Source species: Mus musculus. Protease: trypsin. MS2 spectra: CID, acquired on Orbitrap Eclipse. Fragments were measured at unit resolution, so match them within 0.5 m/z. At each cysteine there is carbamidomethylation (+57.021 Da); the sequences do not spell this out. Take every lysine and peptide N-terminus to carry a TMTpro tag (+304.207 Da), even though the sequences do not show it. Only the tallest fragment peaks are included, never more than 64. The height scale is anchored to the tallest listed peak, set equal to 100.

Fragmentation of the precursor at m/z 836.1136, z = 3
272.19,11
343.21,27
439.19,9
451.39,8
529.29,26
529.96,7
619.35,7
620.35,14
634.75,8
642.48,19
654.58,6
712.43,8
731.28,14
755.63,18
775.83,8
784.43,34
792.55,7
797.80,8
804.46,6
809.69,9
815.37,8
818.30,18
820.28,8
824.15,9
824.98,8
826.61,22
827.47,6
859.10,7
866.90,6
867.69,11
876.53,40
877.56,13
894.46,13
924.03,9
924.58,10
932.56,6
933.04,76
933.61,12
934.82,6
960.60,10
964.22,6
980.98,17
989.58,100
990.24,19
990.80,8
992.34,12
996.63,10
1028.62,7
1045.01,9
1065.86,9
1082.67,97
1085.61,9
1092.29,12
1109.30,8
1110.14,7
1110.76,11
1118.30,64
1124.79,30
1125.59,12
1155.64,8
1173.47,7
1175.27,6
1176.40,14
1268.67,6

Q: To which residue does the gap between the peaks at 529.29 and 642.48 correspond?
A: Observed 113.19, residue mass 113.08, matched to leucine or isoleucine (L/I).

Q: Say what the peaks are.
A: {"272.19": "y2", "343.21": "y3", "529.29": "y4", "642.48": "y5", "826.61": "y7", "996.63": "y9", "731.28": "b4", "894.46": "b5", "784.43": "b12++", "876.53": "b14++", "933.04": "b15++", "989.58": "b16++", "1082.67": "b17++", "1118.30": "b18++", "867.69": "b14-H2O++", "924.03": "b15-H2O++", "1109.30": "b18-H2O++", "755.63": "y6 or b11++", "1110.76": "y10 or b7", "827.47": "y7 M+1"}

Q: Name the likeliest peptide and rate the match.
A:
  DTPLYTDNTANGIALLWAPR, probability 99%

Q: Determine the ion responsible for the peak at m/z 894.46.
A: The peak at m/z 894.46 is b5: the first 5 residues (DTPLY), charge 1+.

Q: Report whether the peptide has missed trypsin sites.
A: It has none.

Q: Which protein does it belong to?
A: Pre-mRNA-processing-splicing factor 8 (Prpf8, Q99PV0), residues 390 to 409.